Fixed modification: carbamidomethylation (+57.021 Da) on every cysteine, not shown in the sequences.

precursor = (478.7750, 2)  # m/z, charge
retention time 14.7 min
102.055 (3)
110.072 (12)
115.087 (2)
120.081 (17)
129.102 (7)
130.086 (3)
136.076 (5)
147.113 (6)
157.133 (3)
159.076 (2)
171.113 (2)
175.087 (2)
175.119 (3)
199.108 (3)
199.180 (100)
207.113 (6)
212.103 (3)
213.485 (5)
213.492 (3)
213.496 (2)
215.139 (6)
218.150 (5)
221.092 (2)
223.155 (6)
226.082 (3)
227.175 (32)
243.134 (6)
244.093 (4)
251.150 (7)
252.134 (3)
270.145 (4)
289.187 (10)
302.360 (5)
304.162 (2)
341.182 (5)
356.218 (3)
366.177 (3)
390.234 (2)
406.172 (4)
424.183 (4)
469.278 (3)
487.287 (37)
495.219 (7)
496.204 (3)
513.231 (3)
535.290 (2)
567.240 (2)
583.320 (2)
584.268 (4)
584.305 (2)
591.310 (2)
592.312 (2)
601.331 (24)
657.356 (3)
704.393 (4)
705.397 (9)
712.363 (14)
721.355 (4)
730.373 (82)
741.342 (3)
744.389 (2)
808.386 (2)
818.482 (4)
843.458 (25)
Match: LLENPTAAK [99%]
PTMs: none
Formula: C42H73N11O14
Monoisotopic mass: 955.5338 Da
Precursor error: +1.7 ppm
Explained intensity: 73%
Bonds covered: 8 of 8
Protein: DNA gyrase subunit B (gyrB, A0A378K0N5)
Species: Legionella pneumophila
Observed mass: 955.535 Da
Termini: one end was not made by the enzyme
Residues the ladder does not order: none
Explained peaks:
199.180 → a2
730.373 → y7
487.287 → y5
227.175 → b2
843.458 → y8
601.331 → y6
712.363 → y7-H2O
289.187 → y3
129.102 → y1-H2O
215.139 → internal LE-CO
243.134 → internal LE
147.113 → y1
218.150 → y2
341.182 → internal PTAA
270.145 → internal PTA
244.093 → internal EN
252.134 → internal PTA-H2O
356.218 → b3
102.055 → immonium E
226.082 → internal EN-H2O
130.086 → y1-NH3
469.278 → y5-H2O
199.108 → internal PT
212.103 → internal NP
390.234 → y4
584.305 → y6-NH3
583.320 → y6-H2O
171.113 → internal PT-CO

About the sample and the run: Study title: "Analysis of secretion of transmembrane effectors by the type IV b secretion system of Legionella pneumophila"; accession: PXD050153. Derived from Legionella pneumophila. Peptides were generated by digestion with trypsin. Acquired on Q Exactive with HCD.